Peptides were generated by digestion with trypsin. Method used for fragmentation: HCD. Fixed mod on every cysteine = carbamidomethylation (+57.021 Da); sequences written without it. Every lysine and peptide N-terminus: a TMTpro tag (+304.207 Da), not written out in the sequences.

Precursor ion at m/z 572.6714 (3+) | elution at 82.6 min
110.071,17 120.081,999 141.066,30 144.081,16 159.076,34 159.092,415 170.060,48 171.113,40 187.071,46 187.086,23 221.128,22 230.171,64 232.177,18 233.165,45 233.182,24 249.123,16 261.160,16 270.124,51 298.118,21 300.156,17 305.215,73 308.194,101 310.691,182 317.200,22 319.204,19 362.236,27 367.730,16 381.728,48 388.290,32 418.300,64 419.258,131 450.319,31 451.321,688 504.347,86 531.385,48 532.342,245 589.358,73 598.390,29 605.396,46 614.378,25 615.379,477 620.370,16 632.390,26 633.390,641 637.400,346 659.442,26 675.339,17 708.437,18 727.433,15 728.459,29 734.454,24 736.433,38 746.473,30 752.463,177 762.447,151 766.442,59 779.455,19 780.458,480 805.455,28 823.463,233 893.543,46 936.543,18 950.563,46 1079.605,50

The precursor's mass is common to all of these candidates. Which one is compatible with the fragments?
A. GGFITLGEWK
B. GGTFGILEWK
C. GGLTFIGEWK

Best fit: C

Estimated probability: 0.99
Ion assignments:
Imm-F 120.081
y1 451.321
b4 633.390
b5 780.458
b4-H2O 615.379
Imm-W 159.092
y2 637.400
b3 532.342
y4 823.463
y2-NH3^2 310.691
a5 752.463
b5-H2O 762.447
b2 419.258
a3 504.347
whole tag 305.215
y3 766.442
b8 1079.605
int(GE) 187.071
b6 893.543
a4 605.396
b7 950.563
int(FI-CO) 233.165
int(GL) 171.113
int(GE-CO) 159.076
y4-H2O 805.455
b1 362.236
int(TF-CO) 221.128
y2^2 319.204
y5 936.543
int(IGE) 300.156
y2-NH3 620.370
int(FI) 261.160
int(TF) 249.123